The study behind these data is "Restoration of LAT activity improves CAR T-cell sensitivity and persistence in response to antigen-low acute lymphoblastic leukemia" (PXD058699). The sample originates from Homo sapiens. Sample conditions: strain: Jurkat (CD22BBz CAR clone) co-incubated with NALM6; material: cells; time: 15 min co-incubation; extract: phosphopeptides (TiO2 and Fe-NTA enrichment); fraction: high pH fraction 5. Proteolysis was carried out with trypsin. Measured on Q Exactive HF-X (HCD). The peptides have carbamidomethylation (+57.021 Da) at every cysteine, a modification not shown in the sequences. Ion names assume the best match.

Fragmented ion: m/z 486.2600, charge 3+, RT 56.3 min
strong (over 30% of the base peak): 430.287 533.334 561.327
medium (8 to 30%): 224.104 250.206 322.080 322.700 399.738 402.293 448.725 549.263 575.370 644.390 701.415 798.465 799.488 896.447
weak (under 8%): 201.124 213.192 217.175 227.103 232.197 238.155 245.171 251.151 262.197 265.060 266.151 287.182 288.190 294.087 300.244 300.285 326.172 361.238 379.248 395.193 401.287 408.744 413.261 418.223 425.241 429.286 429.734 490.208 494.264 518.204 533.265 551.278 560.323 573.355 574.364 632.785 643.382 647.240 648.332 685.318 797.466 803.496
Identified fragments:
250.206	y2 +VK[+4.0251]
379.248	y3 +E
575.370	y5 +PV
288.190	y5²⁺
896.447	y8 +PGS[+79.9663]
448.725	y8²⁺
262.197	b2 +R[+6.0201]V
430.287	b4 +PA
561.327	b5 +M
232.197	y2-H2O
361.238	y3-H2O
644.390	y6-H3PO4
322.700	y6-H3PO4²⁺
701.415	y7-H3PO4
798.465	y8-H3PO4
399.738	y8-H3PO4²⁺
245.171	b2-NH3
413.261	b4-NH3
402.293	a4
533.334	a5
265.060	internal-S[+79.9663]P
322.080	internal-PGS[+79.9663]
326.172	internal-PVE
425.241	internal-PVEV
518.204	internal-PGS[+79.9663]PV
647.240	internal-PGS[+79.9663]PVE
Proposed peptide: R[+6.0201]VPAMPGS[+79.9663]PVEVK[+4.0251] (confident)
Modifications: a heavy SILAC label on R1, phosphorylation on S8 and a SILAC label on K13
Chemical formula: C54[13C]6H100[2H]4N17O20PS
Calculated mass: 1455.7554 Da
Precursor error: +1.9 ppm
Cleavages seen: 6 of 12
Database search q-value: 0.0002
Protein: Protein CBFA2T2 (CBFA2T2, O43439)
Residues whose order the peaks leave open: R1-V2, P3-A4, P6-S8, P9-V10, V12-K13